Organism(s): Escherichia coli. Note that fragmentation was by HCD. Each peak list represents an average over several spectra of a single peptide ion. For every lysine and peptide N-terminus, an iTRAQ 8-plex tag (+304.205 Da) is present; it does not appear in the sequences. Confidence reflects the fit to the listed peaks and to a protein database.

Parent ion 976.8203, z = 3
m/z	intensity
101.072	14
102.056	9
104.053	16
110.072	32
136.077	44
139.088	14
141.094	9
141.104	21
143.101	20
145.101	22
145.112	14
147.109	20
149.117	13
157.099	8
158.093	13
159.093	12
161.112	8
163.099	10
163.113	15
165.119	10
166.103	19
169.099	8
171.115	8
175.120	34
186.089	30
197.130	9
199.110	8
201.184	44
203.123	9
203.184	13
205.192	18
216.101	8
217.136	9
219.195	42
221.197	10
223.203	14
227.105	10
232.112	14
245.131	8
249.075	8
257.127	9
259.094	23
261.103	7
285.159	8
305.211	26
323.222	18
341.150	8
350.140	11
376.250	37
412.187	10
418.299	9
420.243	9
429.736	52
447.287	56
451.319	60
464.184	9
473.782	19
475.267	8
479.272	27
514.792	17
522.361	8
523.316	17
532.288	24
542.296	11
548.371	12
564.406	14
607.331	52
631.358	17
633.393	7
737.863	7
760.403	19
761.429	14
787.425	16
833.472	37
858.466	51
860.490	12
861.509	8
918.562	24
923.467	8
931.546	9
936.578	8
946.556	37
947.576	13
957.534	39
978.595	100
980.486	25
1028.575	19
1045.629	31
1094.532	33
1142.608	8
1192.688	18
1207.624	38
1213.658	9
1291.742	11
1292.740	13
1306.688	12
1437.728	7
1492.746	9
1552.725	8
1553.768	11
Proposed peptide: AAPENAVANAYDMVINGYEVGGGSVR
How sure: 99%
PTMs: only the fixed ones | Source protein: Aspartate--tRNA ligase (aspS, P21889) | Taxon: Escherichia coli
Peaks accounted for:
ion	m/z
b2	447.287
b6	858.466
Imm-Y	136.077
b7	957.534
y12	1207.624
b1	376.250
y1	175.120
y11	1094.532
intact tag	305.211
y10	980.486
y6	532.288
y8	760.403
b8	1028.575
y7	631.358
Imm-M	104.053
b5	787.425
y1-NH3	158.093
y13	1306.688
internal AYD	350.140
internal APEN	412.187
b10	1213.658
internal NAYD	464.184
internal ANA	257.127
Imm-E	102.056
y9	923.467
internal NAV	285.159
y5	475.267
b9	1142.608
internal PEN	341.150
y14	1437.728